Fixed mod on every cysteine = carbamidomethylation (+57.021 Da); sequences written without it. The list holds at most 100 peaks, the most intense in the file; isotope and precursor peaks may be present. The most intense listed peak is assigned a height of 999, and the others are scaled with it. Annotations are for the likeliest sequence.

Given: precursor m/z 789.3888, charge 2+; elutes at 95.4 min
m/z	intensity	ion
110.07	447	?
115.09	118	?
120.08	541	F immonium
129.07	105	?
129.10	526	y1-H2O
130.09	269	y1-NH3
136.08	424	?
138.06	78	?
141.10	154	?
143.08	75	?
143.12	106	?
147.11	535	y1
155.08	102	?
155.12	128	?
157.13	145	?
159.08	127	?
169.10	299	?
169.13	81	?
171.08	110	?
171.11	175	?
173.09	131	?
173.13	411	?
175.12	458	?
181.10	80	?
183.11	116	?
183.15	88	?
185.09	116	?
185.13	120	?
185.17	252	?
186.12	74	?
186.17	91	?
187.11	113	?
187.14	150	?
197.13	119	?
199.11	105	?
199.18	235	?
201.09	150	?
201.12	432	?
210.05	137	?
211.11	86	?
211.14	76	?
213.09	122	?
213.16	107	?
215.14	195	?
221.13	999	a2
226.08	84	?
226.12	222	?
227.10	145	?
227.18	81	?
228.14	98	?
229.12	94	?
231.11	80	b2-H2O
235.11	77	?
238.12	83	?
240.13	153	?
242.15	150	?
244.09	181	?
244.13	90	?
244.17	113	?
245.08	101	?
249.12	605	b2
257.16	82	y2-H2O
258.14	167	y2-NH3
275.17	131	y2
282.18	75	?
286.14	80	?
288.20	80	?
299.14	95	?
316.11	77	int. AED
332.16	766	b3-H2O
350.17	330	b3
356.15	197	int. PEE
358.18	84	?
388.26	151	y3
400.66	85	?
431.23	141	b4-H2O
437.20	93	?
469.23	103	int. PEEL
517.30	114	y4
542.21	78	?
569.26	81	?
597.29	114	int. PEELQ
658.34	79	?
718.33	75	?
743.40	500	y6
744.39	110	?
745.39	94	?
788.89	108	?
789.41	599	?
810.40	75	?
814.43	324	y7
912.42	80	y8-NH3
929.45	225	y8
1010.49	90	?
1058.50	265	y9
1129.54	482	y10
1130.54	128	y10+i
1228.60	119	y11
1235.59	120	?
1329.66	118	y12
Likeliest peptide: TFTVAEDAPEELQK 99%
Matched intensity: 44%
Bonds covered: 11 of 13
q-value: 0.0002
From protein: CENP-C-like protein HCP-4 (hcp-4, G5EDA3)
Protein's organism: Caenorhabditis elegans
Neutral mass: 1576.763 Da

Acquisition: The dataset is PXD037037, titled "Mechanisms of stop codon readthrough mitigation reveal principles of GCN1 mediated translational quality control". The study's record names Caenorhabditis elegans and Homo sapiens. Protein digestion was performed with trypsin. Spectra were recorded on Q Exactive HF using HCD fragmentation.